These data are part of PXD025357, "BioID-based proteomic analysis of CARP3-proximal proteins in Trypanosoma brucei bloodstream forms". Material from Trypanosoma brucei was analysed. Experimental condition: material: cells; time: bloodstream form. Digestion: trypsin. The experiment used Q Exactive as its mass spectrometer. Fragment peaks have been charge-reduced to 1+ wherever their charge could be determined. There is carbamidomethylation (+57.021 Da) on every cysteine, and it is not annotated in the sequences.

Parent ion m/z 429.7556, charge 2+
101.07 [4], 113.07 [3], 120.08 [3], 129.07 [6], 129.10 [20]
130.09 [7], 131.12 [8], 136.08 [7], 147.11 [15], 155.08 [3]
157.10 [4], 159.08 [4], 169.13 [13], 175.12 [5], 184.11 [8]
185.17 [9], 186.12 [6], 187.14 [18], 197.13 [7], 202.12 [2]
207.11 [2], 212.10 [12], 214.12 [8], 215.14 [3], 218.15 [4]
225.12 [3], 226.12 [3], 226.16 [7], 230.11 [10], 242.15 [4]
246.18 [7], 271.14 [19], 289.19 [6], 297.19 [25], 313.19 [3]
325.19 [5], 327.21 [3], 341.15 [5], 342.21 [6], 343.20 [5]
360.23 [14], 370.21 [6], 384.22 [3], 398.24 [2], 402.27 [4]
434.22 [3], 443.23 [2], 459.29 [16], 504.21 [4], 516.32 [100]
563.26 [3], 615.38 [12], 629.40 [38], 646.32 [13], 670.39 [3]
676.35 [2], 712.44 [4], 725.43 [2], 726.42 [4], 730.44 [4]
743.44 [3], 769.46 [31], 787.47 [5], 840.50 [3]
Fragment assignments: [(147.11, "y1 +K"), (246.18, "y2 +V"), (360.23, "y3 +N"), (459.29, "y4 +V"), (516.32, "y5 +G"), (629.40, "y6 +I"), (730.44, "y7 +T"), (787.47, "y8 +G"), (129.07, "b2 +AG"), (230.11, "b3 +T"), (343.20, "b4 +I"), (129.10, "y1-H2O"), (130.09, "y1-NH3"), (342.21, "y3-H2O"), (712.44, "y7-H2O"), (769.46, "y8-H2O"), (212.10, "b3-H2O"), (325.19, "b4-H2O"), (101.07, "a2"), (202.12, "a3"), (157.10, "int GV"), (159.08, "int GT"), (186.12, "int VN-CO"), (187.14, "int TI-CO"), (197.13, "int TI-H2O"), (214.12, "int VN"), (215.14, "int TI"), (271.14, "int GVN"), (313.19, "int VNV"), (370.21, "int GVNV"), (384.22, "int IGVN")]
Match: AGTIGVNVK
How sure: 0.99
Mods: none
Molecular formula: C37H67N11O12
Matched intensity: 68%
Backbone bonds with an ion: 8 of 8
Residues the ladder does not order: none